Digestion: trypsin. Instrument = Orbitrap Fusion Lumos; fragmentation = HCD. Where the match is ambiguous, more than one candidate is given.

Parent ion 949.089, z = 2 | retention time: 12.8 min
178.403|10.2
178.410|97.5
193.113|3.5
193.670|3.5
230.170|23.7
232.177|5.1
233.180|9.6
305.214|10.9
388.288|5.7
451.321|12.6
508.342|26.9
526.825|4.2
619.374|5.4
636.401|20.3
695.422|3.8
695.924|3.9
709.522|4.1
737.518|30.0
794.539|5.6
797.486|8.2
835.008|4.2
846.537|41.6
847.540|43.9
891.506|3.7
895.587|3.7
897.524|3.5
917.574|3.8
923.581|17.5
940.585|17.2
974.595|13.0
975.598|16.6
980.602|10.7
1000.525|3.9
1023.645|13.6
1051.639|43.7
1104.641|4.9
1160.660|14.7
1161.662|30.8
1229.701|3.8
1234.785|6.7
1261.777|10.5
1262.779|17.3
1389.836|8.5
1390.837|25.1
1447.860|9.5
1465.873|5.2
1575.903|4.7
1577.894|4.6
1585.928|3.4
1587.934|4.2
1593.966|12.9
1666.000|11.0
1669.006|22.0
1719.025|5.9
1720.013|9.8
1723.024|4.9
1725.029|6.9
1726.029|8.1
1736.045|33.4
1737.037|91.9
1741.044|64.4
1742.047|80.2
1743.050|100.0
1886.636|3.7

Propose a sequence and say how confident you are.
[TMTpro]-K[TMTpro]GEGAPIQGK[TMTpro] (99%)

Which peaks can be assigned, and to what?
305.214  cleaved tag
451.321  y1
508.342  y2
619.374  y3-NH3
636.401  y3
695.422  b8^2
695.924  b8^2 M+1
709.522  a1
737.518  b1
794.539  b2
846.537  y5
847.540  y5 M+1
895.587  a3
917.574  y6
923.581  b3
974.595  y7
980.602  b4
1023.645  a5
1051.639  b5
1160.660  y9
1261.777  b7
1389.836  b8

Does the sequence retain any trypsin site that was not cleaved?
The enzyme failed to cut after K1, giving a count of 1.

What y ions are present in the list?
y1, y2, y3, y5, y6, y7 and y9.

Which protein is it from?
Ribosome-binding protein 1 (RRBP1, Q9P2E9), residues 539 to 548.